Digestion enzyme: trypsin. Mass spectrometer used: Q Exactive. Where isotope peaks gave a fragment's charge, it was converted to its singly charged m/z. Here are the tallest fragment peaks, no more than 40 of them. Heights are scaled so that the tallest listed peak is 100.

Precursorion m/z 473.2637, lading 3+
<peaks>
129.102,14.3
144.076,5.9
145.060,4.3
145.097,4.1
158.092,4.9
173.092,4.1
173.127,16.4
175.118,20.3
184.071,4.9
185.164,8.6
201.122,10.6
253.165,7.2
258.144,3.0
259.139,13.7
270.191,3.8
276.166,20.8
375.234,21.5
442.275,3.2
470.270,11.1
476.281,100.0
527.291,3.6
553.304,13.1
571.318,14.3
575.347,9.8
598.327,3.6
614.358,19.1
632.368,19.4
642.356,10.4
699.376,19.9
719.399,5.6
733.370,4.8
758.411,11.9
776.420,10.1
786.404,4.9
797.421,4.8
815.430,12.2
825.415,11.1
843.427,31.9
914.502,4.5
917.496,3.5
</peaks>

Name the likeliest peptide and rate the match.
LRAETAGSGVTVTR
Confidence in the match: 99%
Next best: none

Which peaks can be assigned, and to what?
145.06 → GS internal
145.10 → TA-CO internal
158.09 → y1-NH3
173.09 → TA internal
173.13 → VT-CO internal
175.12 → y1
201.12 → VT internal
253.17 → b2-NH3
258.14 → GVT internal
259.14 → y2-NH3
270.19 → b2
276.17 → y2
375.23 → y3
442.28 → a4
470.27 → b4
476.28 → y4
553.30 → b5-H2O
571.32 → b5
575.35 → y5
614.36 → y6-H2O
632.37 → y6
642.36 → b6
699.38 → b7
719.40 → y7
758.41 → y8-H2O
776.42 → y8
786.40 → b8
815.43 → a9
825.42 → b9-H2O
843.43 → b9

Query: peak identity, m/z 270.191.
You are looking at b2 at m/z 270.191, which corresponds to the first 2 residues (LR), charge 1+.

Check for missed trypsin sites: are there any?
1, on the C-terminal side of R2.